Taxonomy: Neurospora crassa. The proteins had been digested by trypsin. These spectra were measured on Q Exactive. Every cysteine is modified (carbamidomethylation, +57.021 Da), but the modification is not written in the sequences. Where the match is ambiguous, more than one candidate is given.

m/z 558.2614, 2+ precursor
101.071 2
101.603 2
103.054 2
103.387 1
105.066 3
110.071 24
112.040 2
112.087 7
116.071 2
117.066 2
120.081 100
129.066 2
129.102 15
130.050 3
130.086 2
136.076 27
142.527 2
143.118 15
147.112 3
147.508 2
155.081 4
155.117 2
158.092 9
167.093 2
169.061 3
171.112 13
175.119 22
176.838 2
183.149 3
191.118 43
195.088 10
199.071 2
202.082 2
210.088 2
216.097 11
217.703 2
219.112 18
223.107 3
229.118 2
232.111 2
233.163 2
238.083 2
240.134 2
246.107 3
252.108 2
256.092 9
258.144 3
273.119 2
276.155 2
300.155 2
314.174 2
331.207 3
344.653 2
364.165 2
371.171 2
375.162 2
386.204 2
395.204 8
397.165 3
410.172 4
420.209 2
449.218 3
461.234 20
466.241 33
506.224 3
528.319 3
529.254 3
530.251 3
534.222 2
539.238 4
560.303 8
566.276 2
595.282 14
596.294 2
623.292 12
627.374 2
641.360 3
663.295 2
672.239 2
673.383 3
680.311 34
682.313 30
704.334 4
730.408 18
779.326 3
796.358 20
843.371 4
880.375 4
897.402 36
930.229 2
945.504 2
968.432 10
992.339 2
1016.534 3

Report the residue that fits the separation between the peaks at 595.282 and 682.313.
The match is serine (S): gap 87.031, residue mass 87.032.

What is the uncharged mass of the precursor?
A neutral mass of 1114.508 Da follows from (m/z − 1.00728) × 2.

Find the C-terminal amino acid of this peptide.
Arginine [R].

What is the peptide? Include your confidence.
- FATNSEAGYR 99%

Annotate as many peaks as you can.
y1 (175.119); y3 (395.204); y4 (466.241); y5 (595.282); y6 (682.313); y7 (796.358); y8 (897.402); y9 (968.432); b2 (219.112); y1-NH3 (158.092); y4-NH3 (449.218); y7-NH3 (779.326); y8-NH3 (880.375); a2 (191.118); int(AG-CO) (101.071); int(AG) (129.066); int(NS) (202.082); int(TN) (216.097); R-NH3 immonium (112.087); F immonium (120.081); Y immonium (136.076)

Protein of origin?
Karyopherin Kap123 (NCU05650, Q7S610), residues 351 to 360.

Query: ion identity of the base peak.
The peak at m/z 120.081 is assigned to F immonium, which represents the immonium ion of phenylalanine.

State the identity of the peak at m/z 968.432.
Ion y9 is the peak at m/z 968.432: the last 9 residues (ATNSEAGYR), charge 1+.

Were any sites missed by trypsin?
Zero missed sites.